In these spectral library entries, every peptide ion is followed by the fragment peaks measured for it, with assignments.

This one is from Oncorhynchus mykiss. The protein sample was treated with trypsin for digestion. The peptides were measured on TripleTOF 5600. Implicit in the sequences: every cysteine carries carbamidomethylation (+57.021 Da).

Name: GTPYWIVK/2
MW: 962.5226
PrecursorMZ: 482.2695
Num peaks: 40
201.127 4
207.107 3
227.195 3
231.100 3
233.135 14
235.101 3
246.177 6 y2
261.126 11
272.179 7
300.172 6
310.180 4
320.126 4
350.151 14
359.270 9 y3
399.237 4 int WIV
447.202 21 int PYW
473.257 9 p-H2O²⁺
532.287 4
545.352 37 y4
546.334 7
560.289 23 int PYWI
574.300 4
622.361 4
659.351 9 int PYWIV
666.816 4
703.349 7
708.407 38 y5
709.420 5
736.396 4
737.402 55
793.469 3
799.428 3 b7-H2O
804.455 3
805.460 100 y6
805.465 82
817.393 3
850.477 13
863.499 2
873.434 2
1017.504 3
Confidence: confident

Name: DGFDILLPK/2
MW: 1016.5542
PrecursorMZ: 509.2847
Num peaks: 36
229.122 16
244.164 100 y2
263.103 33
270.198 16
272.144 16
274.113 33
320.131 41
342.197 25
357.234 16
357.267 33
410.847 16
417.159 16
455.279 25
503.211 22
548.358 33
570.348 16
583.420 66 y5
585.267 16
643.313 16 b6-H2O
646.789 16
661.321 16 b6
661.426 41
698.458 100 y6
699.443 33
760.520 16
771.458 16
774.406 16 b7
845.454 8
845.506 16 y7
913.462 8
913.518 8
1264.547 8
1303.806 8
1362.968 8
1403.455 8
1458.405 9
Confidence: confident

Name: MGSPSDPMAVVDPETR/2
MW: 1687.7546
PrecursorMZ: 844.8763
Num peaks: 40
235.132 5
275.121 5
276.165 21 y2
282.105 7
284.091 5
296.177 5
300.123 25
317.179 5
325.188 7
328.229 5
369.138 16
387.139 5
414.222 5
415.184 7
444.177 7
469.198 5
502.267 94 y4
503.259 9
557.201 7 b6-H2O
575.210 18 b6
599.244 7 int PSDPMA
600.264 7 y5-NH3
613.313 7
617.295 14 y5
675.296 5
707.346 9 y13²⁺
710.321 9
716.351 28 y6
797.348 5
803.277 5
815.420 28 y7
816.448 5
886.456 32 y8
974.372 5
1017.518 8 y9
1114.555 100 y10
1228.605 6
1316.599 7 y12
1413.652 9 y13
1688.828 12
Confidence: fairly confident

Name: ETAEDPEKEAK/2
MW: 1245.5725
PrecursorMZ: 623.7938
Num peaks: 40
213.087 8 b2-H2O
214.088 4
218.157 14
221.079 6
227.102 10 int PE
231.104 6
238.119 8
239.106 4
295.106 6
302.141 6
316.114 6 int AED
355.193 10
395.876 8
417.173 6
466.228 13
473.755 6
474.812 6
475.287 11 y4
484.251 8
555.275 22 int PEKEA
604.330 6 y5
614.782 45 p-H2O²⁺
615.296 10
619.025 6
670.297 4
683.364 9 y6-H2O
701.387 75 y6
781.335 4
794.587 4
799.390 4 y7-NH3
816.399 22 y7
842.387 4
927.426 4 y8-H2O
945.438 18 y8
1011.423 8 b9-H2O
1016.508 32 y9
1029.446 18 b9
1100.492 6 b10
1117.517 5 y10
1246.579 100 p
Confidence: confident